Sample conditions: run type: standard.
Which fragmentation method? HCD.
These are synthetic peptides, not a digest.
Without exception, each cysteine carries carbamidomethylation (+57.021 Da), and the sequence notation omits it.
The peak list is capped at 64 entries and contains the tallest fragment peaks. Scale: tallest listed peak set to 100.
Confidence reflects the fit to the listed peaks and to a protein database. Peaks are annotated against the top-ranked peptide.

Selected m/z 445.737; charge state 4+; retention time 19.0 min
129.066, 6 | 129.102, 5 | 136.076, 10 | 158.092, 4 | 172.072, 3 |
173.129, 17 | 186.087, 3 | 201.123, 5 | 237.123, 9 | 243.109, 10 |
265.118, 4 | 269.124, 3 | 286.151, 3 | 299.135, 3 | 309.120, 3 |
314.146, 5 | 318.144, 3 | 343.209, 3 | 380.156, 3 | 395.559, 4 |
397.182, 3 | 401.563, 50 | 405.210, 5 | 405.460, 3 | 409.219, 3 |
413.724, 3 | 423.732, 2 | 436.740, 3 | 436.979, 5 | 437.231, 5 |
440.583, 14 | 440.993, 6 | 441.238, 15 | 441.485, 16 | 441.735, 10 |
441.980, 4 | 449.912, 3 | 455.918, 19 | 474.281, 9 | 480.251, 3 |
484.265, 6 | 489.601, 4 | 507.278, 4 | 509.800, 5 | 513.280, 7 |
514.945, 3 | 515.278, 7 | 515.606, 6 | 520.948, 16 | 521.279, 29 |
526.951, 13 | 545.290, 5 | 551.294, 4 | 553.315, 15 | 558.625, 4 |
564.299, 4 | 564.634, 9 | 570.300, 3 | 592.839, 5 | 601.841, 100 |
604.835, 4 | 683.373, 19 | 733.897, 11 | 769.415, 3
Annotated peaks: 129.066 -> b2, 136.076 -> immonium Y, 158.092 -> y1-NH3, 172.072 -> internal-GN, 186.087 -> internal-NA, 237.123 -> internal-TY-CO, 243.109 -> b3, 265.118 -> internal-TY, 286.151 -> a4, 314.146 -> b4, 343.209 -> y3, 397.182 -> b5-H2O, 401.563 -> y11(3+), 413.724 -> y15(4+), 441.238 -> parent-H2O(4+), 441.485 -> parent-NH3(4+), 441.735 -> parent-NH3(4+) iso1, 455.918 -> y12(3+), 474.281 -> y8(2+), 489.601 -> y13(3+), 509.800 -> y9(2+), 513.280 -> y14(3+), 551.294 -> y15(3+), 553.315 -> y10(2+), 570.300 -> y16(3+), 592.839 -> y11-H2O(2+), 601.841 -> y11(2+), 683.373 -> y12(2+), 733.897 -> y13(2+), 769.415 -> y14(2+)
ID: AGNATYPSAPRHTIAPR (prob. 99%)
Modifications: none
Elemental formula: C77H122N26O23
Precursor neutral mass: 1778.919 Da